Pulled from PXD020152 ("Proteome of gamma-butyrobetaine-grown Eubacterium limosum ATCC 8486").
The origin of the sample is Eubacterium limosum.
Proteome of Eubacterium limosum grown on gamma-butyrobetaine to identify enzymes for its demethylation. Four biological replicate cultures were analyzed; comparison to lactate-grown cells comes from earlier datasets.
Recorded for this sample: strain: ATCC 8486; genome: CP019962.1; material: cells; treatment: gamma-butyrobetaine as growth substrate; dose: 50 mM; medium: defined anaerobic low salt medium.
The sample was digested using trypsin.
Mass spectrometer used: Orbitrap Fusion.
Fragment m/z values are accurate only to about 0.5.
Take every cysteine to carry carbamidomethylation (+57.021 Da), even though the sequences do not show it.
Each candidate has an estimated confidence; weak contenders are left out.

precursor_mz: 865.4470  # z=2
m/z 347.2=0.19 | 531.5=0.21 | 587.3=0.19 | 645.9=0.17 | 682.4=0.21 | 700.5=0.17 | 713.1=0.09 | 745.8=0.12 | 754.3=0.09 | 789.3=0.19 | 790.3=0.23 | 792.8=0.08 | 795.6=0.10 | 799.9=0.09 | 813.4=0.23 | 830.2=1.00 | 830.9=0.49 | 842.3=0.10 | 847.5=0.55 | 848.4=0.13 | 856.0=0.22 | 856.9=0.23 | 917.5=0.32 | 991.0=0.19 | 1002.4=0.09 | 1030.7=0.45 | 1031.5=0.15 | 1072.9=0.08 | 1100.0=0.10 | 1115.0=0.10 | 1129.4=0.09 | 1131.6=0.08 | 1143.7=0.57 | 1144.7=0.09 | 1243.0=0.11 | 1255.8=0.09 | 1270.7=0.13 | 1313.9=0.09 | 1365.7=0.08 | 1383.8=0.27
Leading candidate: EASEAVLLQEEALAEK - 0.99
Modified residues: none
Molecular formula: C74H124N18O29
Monoisotopic mass: 1728.8782 Da
Matched intensity: 43%
Observed mass: 1728.879 Da
Order taken from the database: E1-E4, A5-V6, Q9-E11, A14-K16
Annotated peaks: 347.2 (y_3) | 531.5 (y_5) | 917.5 (y_8) | 1030.7 (y_9) | 1143.7 (y_10) | 1313.9 (y_12) | 587.3 (b_6) | 700.5 (b_7) | 813.4 (b_8) | 1270.7 (b_12) | 1383.8 (b_13) | 713.1 (y_13-H2O++) | 682.4 (b_7-H2O) | 795.6 (b_8-H2O) | 1365.7 (b_13-H2O) | 1031.5 (y_9 iso1) | 1144.7 (y_10 iso1)